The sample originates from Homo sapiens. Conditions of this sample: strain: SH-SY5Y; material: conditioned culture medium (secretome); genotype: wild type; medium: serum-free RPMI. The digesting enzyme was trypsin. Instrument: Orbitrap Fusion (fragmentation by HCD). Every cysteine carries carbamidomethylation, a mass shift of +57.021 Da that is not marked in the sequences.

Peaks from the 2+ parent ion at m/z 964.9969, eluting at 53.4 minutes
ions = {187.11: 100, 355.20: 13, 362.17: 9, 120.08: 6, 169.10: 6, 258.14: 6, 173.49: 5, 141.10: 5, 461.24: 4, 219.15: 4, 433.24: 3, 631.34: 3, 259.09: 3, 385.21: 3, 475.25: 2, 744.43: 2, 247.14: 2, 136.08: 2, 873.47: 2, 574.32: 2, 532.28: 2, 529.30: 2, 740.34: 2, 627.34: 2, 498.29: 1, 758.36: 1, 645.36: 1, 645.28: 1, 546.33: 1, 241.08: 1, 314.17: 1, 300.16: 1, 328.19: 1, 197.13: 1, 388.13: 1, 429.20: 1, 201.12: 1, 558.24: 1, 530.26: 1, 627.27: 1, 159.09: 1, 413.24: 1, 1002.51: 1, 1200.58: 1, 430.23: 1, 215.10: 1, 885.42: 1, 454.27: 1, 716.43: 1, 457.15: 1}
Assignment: FVDVLGLEEESLGSVPAPA [very high, 99%]
Molecular formula: C87H137N19O30
Monoisotopic mass: 1927.9779 Da
Matched intensity: 84%
Bonds covered: 12 of 18
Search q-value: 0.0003
Protein match: Ubiquitin carboxyl-terminal hydrolase isozyme L1 (UCHL1, P09936)
Protein positions: 28-46
Observed mass: 1927.979 Da
Explained peaks: 187.11: y2; 355.20: y4; 362.17: b3; 120.08: imm F; 169.10: y2-H2O; 258.14: y3; 461.24: b4; 219.15: a2; 433.24: a4; 631.34: b6; 259.09: internal EE; 385.21: internal DVLG; 744.43: b7; 247.14: b2; 873.47: b8; 574.32: b5; 546.33: a5; 241.08: internal EE-H2O; 314.17: internal VDV; 300.16: internal GLE; 328.19: internal DVL; 197.13: internal VP; 388.13: internal EEE; 429.20: internal GLEE; 201.12: internal SL; 413.24: internal LGLE; 1002.51: b9; 1200.58: b11-H2O; 215.10: internal VD; 454.27: y5; 716.43: a7